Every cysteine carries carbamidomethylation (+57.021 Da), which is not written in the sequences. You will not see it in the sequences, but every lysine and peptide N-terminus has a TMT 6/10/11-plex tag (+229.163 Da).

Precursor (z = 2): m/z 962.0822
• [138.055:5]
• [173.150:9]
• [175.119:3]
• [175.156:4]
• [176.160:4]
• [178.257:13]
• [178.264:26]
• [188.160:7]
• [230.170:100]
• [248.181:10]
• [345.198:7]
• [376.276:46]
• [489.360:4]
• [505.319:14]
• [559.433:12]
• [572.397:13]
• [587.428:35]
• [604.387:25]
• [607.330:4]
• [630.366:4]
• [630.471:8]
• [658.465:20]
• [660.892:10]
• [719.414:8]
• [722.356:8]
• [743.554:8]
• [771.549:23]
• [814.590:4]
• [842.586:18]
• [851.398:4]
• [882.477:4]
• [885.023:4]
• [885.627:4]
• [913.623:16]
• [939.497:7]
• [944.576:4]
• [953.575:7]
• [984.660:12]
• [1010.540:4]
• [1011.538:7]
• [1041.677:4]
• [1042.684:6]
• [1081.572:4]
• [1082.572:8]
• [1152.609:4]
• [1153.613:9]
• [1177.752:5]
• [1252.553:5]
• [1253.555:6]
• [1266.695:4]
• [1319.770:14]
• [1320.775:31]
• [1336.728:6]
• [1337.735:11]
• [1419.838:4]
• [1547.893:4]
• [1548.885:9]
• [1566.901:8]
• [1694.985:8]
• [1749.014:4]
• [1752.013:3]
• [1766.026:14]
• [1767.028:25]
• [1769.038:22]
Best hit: KALAAAGYDVEK
Certainty: 0.99
PTMs: only the fixed ones
Calculated mass: 1922.1445 Da
Intensity explained: 55%
Cleavages seen: 11 of 11
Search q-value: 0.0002
Measured neutral mass: 1922.150 Da
Ion assignments:
cleaved tag: 230.170
y1: 376.276
b1: 587.428
y3: 604.387
b3: 771.549
b2: 658.465
b4: 842.586
b5: 913.623
y2: 505.319
b9: 1319.770
b6: 984.660
a1: 559.433
a2: 630.471
a3: 743.554
y4: 719.414
parent-NH3++: 953.575
y6: 939.497
y11: 1336.728
y9: 1152.609
b7: 1041.677
a4: 814.590
a5: 885.627
y5: 882.477
b11: 1547.893
y8: 1081.572
y7: 1010.540

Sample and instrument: Sample species: Cricetulus griseus. The protein sample was treated with trypsin for digestion. Spectra were acquired by HCD fragmentation; the instrument was Orbitrap Fusion Lumos.